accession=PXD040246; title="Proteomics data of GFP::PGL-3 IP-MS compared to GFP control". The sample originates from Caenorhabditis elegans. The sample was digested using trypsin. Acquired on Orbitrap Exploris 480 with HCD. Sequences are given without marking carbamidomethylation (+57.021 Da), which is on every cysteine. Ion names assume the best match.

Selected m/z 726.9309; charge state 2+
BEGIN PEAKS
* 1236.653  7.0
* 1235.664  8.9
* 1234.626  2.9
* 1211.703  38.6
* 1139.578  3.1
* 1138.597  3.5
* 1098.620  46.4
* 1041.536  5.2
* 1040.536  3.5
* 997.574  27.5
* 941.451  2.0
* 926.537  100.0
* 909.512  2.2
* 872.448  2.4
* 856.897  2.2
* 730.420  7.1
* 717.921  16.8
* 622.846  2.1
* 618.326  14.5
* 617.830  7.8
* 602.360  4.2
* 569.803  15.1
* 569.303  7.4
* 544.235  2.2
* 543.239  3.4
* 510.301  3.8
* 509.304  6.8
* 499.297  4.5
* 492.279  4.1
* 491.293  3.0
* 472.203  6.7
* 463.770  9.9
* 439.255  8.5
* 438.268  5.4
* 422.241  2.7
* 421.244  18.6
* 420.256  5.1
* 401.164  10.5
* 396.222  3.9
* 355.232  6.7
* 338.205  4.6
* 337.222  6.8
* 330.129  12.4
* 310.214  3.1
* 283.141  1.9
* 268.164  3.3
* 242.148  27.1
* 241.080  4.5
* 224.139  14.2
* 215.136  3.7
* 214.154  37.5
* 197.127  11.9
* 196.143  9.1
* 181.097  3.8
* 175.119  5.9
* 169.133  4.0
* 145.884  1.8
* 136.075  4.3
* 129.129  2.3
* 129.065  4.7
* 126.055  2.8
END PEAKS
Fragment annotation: 175.119 -> y1, 602.360 -> y5, 730.420 -> y6, 926.537 -> y8, 463.770 -> y8^2+, 997.574 -> y9, 1098.620 -> y10, 1211.703 -> y11, 242.148 -> b2, 355.232 -> b3, 909.512 -> y8-17, 224.139 -> b2-18, 337.222 -> b3-18, 338.205 -> b3-17, 438.268 -> b4-18, 439.255 -> b4-17, 509.304 -> b5-18, 214.154 -> a2, 717.921 -> precursor-18^2+, 169.133 -> internal PV-28, 197.127 -> internal PV, 215.136 -> internal IT, 268.164 -> internal APV, 396.222 -> internal APVQ
Candidate: QIITAPVQSQVIR 0.99
Mods: none | Chemical formula: C64H113N19O19 | Share of listed intensity explained: 66% | Bonds covered: 7 of 12 | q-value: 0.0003 | Protein: Prion-like-(Q/N-rich)-domain-bearing protein (pqn-53, Q21793) | Protein positions: 191-203 | Residues the ladder does not order: Q1-I2, P6-V7, S9-I12